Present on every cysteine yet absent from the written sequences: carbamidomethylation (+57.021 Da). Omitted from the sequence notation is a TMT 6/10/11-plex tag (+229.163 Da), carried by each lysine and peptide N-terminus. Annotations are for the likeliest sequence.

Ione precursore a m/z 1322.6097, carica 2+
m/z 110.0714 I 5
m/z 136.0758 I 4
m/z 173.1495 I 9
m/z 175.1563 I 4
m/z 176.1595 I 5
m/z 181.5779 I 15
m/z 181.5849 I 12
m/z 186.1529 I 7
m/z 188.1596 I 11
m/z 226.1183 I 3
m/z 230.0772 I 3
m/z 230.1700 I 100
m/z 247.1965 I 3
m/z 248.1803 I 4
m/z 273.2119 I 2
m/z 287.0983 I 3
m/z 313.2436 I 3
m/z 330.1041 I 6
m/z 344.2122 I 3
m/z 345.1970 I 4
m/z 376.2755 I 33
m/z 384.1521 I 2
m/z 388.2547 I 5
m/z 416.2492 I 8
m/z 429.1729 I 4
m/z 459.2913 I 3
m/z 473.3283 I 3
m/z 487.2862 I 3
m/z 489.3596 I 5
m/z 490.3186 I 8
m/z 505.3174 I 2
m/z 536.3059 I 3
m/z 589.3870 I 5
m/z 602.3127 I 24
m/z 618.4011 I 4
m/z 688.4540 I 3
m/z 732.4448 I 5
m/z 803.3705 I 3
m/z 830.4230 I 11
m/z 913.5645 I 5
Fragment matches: y1 +K at 376.2755, y2 +I at 489.3596, y3 +E at 618.4011, y4 +N at 732.4448, b1 +W at 416.2492, b2 +A at 487.2862, b3 +D at 602.3127, b5 +ID at 830.4230, a1 at 388.2547, a2 at 459.2913, intact tag at 230.1700
Proposed peptides:
#1 WADIDVDDDES[Phospho]INDNEIK (confidence 0.90)
Modifications: phosphorylation on S11
Theoretical neutral mass: 2643.1995 Da
Precursor mass error: +2.0 ppm
Bond coverage: 8 of 17
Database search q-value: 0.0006
Observed mass: 2643.205 Da
Residues whose order the peaks leave open: I4-D5, V6-D14

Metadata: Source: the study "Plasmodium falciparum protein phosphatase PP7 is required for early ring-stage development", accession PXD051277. Sample source (organism): Plasmodium falciparum 3D7. Sample details: strain: 3D7 DiCre PP7-HA:loxP; material: schizonts (saponin-lysed parasite pellet); medium: RPMI 1640 with Albumax II in human erythrocytes; extract: SMOAC phosphopeptide enrichment, basic reversed-phase fractionation; tmt channels: vehicle (DMSO) vs rapamycin-induced PP7 disruption, 5 each; fraction: fraction 4. Protease: trypsin. The instrument in this experiment was Orbitrap Eclipse; ions were fragmented by HCD.